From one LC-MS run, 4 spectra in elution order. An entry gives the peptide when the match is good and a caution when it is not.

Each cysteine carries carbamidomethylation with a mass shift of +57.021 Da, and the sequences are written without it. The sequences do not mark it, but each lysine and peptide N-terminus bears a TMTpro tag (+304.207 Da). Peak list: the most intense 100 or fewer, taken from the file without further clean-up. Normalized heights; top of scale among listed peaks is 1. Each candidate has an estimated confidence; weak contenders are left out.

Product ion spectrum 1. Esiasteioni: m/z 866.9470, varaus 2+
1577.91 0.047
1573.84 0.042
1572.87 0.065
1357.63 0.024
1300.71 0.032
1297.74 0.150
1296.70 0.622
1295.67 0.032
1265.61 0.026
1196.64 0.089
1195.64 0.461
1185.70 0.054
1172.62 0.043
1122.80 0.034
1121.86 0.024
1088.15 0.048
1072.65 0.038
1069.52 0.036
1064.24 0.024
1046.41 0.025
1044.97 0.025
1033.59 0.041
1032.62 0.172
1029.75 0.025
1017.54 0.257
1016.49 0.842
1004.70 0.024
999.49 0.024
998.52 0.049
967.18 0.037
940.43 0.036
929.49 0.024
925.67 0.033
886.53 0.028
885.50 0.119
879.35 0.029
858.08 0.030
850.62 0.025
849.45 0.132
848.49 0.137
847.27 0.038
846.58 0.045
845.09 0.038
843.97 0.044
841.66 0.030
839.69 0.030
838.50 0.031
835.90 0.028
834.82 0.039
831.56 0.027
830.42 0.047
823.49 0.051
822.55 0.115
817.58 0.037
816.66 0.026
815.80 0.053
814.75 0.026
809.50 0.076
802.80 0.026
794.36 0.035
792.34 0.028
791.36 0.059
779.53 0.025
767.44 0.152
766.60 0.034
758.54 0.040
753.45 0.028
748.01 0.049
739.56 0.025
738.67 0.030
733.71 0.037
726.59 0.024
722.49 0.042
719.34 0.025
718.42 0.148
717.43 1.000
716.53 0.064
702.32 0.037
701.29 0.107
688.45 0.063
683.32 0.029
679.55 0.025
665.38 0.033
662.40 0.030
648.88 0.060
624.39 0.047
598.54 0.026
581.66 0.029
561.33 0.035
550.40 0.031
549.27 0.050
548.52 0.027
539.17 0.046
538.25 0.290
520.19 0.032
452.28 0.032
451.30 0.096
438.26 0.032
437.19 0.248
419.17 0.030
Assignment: AGGAGVPAFYTPTGY
Match confidence: firm, 99%
Fragment matches:
- 717.43: b6
- 1016.49: y9
- 1296.70: b11
- 1195.64: b10
- 538.25: y5
- 1017.54: y9 13C
- 437.19: y4
- 1032.62: b9
- 1297.74: b11 13C
- 718.42: b6 13C
- 848.49: y7
- 885.50: b8
- 701.29: y6
- 1196.64: b10 13C
- 998.52: y9-H2O
- 830.42: y7-H2O
- 539.17: y5 13C
- 1172.62: y11
- 1033.59: b9 13C
- 702.32: y6 13C
- 561.33: b4
- 1300.71: y13
- 438.26: y4 13C
- 419.17: y4-H2O
- 683.32: y6-H2O
- 886.53: b8 13C
- 831.56: y7-H2O 13C
- 999.49: y9-H2O 13C
- 1357.63: y14

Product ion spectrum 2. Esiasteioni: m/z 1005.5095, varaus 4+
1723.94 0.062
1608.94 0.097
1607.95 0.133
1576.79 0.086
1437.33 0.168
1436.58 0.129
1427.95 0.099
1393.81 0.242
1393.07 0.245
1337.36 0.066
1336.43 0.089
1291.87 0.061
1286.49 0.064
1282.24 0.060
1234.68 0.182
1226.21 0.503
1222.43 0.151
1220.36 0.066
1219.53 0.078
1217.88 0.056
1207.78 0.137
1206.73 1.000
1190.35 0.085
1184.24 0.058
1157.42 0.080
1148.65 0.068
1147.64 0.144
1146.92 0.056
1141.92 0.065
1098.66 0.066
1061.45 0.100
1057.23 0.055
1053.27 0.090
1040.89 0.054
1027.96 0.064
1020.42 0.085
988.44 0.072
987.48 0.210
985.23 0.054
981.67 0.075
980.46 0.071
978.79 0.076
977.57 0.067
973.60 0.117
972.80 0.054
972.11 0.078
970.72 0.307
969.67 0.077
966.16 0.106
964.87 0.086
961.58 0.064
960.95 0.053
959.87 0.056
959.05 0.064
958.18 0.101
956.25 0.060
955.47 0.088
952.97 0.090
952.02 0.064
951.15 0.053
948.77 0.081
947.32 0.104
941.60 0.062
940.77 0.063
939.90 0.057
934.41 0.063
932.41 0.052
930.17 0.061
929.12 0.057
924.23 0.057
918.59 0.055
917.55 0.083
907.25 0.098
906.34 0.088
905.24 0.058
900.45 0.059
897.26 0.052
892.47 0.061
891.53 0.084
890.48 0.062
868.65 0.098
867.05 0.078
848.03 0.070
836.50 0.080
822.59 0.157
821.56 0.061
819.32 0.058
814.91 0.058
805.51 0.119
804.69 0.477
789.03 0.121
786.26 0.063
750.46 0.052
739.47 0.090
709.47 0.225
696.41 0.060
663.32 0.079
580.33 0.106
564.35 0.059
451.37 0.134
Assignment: DIYYNN(+0.98)MEEVCGGEKPYLSPDILEEK
Match confidence: fair, 75%
Other contenders: DIYYN(+0.98)NMEEVCGGEKPYLSPDILEEK (speculative, 20%)
Fragment matches (best match):
- 1206.73: b15²⁺
- 804.69: y11²⁺
- 1393.07: b18²⁺
- 709.47: y3
- 1234.68: y8
- 822.59: y4
- 1222.43: y16²⁺
- 1147.64: y7
- 451.37: y1
- 1607.95: y11
- 1436.58: b19²⁺
- 789.03: b10²⁺
- 973.60: b5
- 580.33: y2
- 1427.95: b19-H2O²⁺
- 1608.94: y11 13C
- 739.47: b9²⁺
- 1336.43: y18²⁺
- 955.47: b5-H2O
- 1576.79: b10
- 891.53: y18³⁺
- 1219.53: b7
- 1148.65: y7 13C
- 1220.36: b7 13C
- 696.41: b3

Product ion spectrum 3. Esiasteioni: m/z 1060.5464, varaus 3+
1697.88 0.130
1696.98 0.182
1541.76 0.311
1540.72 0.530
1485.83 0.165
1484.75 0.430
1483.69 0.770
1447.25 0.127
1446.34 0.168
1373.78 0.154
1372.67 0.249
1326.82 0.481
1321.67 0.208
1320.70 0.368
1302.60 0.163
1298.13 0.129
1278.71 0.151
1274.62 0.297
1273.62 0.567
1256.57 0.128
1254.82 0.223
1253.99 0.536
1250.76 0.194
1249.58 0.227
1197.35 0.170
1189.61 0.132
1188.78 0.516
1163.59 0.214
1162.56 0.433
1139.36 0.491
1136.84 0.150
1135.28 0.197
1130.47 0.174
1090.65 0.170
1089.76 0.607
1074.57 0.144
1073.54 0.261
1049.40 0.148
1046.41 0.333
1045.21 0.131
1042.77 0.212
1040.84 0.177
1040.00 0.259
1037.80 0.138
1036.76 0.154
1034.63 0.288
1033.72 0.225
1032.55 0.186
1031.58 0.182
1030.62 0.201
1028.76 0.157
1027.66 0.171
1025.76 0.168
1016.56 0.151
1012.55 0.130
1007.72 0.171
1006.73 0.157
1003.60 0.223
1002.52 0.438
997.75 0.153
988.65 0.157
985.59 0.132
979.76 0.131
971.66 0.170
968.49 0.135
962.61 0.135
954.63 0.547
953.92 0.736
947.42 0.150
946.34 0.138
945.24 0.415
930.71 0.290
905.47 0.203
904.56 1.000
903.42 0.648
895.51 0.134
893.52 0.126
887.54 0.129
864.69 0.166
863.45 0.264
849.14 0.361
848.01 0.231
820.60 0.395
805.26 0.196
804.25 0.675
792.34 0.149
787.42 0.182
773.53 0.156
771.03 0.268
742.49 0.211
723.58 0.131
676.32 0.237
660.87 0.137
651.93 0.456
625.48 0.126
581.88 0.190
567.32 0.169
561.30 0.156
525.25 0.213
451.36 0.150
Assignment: DFPGAAGEISAYGPGLVSIAVVQDGDGR(+0.98)R
Match confidence: good, 85%
Other contenders: anything else (speculative, 15%)
Fragment matches:
- 904.56: b16²⁺
- 1483.69: b12
- 953.92: b17²⁺
- 804.25: y7
- 903.42: y8
- 1089.76: b20²⁺
- 1273.62: y12
- 1540.72: b13
- 1188.78: b22²⁺
- 1139.36: b21²⁺
- 1002.52: y9
- 1162.56: b9
- 1484.75: b12 13C
- 945.24: b17-H2O²⁺
- 820.60: y16²⁺
- 1320.70: b11
- 849.14: y17²⁺
- 1541.76: b13 13C
- 1274.62: y12 13C
- 930.71: y18²⁺
- 863.45: b6
- 1073.54: y10
- 1372.67: y13
- 676.32: y6
- 848.01: b15²⁺
- 1249.58: b10
- 1003.60: y9 13C
- 1163.59: b9 13C
- 1321.67: b11 13C
- 805.26: y7 13C
- 1250.76: b10 13C
- 1696.98: y17
- 567.32: b2
- 1302.60: b11-H2O
- 988.65: b18-H2O²⁺
- 561.30: y5
- 1373.78: y13 13C
- 997.75: b18²⁺
- 792.34: b5
- 1049.40: b8
- 1074.57: y10 13C
- 1045.21: b19-H2O²⁺
- 1697.88: y17 13C
- 1256.57: y12-NH3

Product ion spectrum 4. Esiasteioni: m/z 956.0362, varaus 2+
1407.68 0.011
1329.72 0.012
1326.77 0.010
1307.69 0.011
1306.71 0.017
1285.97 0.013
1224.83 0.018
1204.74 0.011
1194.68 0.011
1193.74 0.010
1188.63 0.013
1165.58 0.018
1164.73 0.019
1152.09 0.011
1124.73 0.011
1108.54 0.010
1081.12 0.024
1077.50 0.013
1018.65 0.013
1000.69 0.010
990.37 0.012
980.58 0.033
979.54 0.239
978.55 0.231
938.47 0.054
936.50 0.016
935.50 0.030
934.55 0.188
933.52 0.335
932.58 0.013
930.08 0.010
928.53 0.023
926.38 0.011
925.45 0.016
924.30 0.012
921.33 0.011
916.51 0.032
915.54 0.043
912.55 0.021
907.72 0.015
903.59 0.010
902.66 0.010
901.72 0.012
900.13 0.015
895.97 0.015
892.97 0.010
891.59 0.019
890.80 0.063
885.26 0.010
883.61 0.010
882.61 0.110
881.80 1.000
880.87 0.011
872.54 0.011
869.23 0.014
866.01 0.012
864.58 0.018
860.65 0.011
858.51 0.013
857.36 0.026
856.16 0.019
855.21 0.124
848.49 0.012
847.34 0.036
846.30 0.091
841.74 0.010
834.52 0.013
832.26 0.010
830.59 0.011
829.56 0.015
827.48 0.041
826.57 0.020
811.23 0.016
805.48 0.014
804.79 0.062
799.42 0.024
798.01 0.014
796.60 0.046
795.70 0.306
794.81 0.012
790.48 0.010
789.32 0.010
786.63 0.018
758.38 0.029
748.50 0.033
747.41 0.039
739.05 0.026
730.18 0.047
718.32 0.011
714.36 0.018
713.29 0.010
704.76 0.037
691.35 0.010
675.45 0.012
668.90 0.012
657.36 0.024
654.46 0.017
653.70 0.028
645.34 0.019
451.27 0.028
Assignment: EAEISVPYLTSITAL
Match confidence: firm, 99%
Fragment matches:
- 881.80: y8
- 933.52: b6
- 978.55: y9
- 934.55: b6 13C
- 882.61: y8 13C
- 915.54: b6-H2O
- 747.41: b4
- 916.51: b6-H2O 13C

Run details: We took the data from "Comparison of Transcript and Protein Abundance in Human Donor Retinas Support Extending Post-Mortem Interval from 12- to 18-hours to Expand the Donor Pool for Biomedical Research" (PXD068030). The biological source of the sample is Homo sapiens. Experimental condition: material: retina (macular punch inferior to fovea); mixed in multiplex: post-mortem interval 12 h and 18 h, 7 donors; fraction: high pH fraction 26% acetonitrile. Proteolysis was carried out with trypsin. Instrument = Orbitrap Eclipse; fragmentation = CID. Fragments were measured at unit resolution, so match them within 0.5 m/z.